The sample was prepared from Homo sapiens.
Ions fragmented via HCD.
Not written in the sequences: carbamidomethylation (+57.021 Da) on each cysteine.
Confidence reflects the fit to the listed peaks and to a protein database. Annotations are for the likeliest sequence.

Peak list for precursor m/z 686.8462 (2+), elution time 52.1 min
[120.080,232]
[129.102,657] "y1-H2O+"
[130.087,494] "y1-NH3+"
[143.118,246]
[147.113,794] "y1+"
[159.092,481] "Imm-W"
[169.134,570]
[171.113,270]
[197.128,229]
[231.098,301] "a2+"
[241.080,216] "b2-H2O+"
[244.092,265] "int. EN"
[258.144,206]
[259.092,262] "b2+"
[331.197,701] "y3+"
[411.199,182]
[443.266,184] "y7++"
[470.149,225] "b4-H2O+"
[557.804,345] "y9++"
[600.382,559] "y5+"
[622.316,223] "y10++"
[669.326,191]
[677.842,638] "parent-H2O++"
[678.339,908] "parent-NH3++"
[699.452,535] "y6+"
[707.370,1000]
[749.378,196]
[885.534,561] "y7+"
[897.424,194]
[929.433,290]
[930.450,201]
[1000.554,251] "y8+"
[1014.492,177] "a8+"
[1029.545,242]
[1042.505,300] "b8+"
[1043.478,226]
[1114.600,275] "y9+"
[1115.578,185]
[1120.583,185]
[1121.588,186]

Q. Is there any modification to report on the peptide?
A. Modifications to report: none.

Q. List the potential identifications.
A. EENDWVRLPSK
How sure: 99%

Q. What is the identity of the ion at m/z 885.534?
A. m/z 885.534: y7+, the last 7 residues (WVRLPSK), charge 1+.